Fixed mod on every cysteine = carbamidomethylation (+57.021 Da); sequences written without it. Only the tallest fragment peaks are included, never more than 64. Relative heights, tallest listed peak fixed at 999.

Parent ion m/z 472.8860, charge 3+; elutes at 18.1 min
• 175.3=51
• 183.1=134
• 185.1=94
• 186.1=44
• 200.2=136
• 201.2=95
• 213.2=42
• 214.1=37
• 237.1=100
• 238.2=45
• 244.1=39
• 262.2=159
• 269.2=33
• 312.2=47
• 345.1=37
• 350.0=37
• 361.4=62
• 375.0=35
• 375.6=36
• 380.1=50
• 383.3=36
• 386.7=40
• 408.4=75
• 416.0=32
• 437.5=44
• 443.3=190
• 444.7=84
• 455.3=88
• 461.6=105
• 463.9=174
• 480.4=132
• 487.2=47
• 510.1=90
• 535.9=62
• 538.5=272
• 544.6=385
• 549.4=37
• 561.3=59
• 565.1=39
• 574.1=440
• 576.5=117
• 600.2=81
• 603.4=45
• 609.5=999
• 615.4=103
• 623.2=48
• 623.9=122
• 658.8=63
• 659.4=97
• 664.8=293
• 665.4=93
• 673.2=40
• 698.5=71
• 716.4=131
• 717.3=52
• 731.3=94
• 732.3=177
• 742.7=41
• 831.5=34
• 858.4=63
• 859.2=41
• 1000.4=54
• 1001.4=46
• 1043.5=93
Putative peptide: SSGSREPGGDAPGSR
Reliability: 0.90
Calculated mass: 1415.6389 Da | Organism: Mus musculus | Order taken from the database: S2-P7, A11-G13, S14-R15
Fragment assignments: 262.2: y2 | 408.4: b9²⁺ | 487.2: y5 | 659.4: y7 | 665.4: y14²⁺ | 716.4: y8 | 717.3: y8 iso1

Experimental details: The analysed material came from Mus musculus. Sample details: material: oncogene-expressing (E1A, HRas G12V) mouse embryonic fibroblasts; genotype: Rnf144b knockdown (shRNA); medium: DMEM with 10% FBS. The enzyme used for digestion was trypsin. Spectra were acquired by HCD fragmentation; the instrument was Orbitrap Eclipse. MS2 resolution: low (0.5 m/z tolerance).